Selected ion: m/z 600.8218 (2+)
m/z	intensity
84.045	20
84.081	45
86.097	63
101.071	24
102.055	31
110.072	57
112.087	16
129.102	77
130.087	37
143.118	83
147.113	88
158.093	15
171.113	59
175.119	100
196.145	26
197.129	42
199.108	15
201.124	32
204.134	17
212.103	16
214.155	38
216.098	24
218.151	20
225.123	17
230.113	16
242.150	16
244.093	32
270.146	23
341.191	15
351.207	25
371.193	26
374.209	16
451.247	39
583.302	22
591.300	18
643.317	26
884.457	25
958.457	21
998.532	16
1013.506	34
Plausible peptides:
1) AVEAEREQLR, 99%
Modifications: none
Calculated monoisotopic mass: 1199.6258 Da
Precursor error: +2.7 ppm
Bond coverage: 5 of 9
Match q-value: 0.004
Source protein: Myosin-11 (nmy-1, Q20641)
Position in protein: 1681-1690
Observed mass: 1199.629 Da
Residues the ladder does not order: A1-V2, R6-L9
Annotated peaks:
84.045	20	imm. E-H2O
84.081	45	none
86.097	63	imm. L/I
101.071	24	imm. Q
102.055	31	imm. E
110.072	57	none
112.087	16	imm. R-NH3
129.102	77	none
130.087	37	none
143.118	83	a_2+
147.113	88	none
158.093	15	y_1-NH3+
171.113	59	b_2+
175.119	100	y_1+
196.145	26	none
197.129	42	none
199.108	15	none
201.124	32	none
204.134	17	none
212.103	16	none
214.155	38	none
216.098	24	none
218.151	20	none
225.123	17	none
230.113	16	none
242.150	16	none
244.093	32	none
270.146	23	none
341.191	15	none
351.207	25	y_5++
371.193	26	b_4+
374.209	16	none
451.247	39	y_7++
583.302	22	none
591.300	18	none
643.317	26	none
884.457	25	y_7-NH3+
958.457	21	none
998.532	16	none
1013.506	34	y_8-NH3+

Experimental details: The study's record names Caenorhabditis elegans and Homo sapiens. Proteins were digested with trypsin. Spectra were recorded on Q Exactive HF using HCD fragmentation.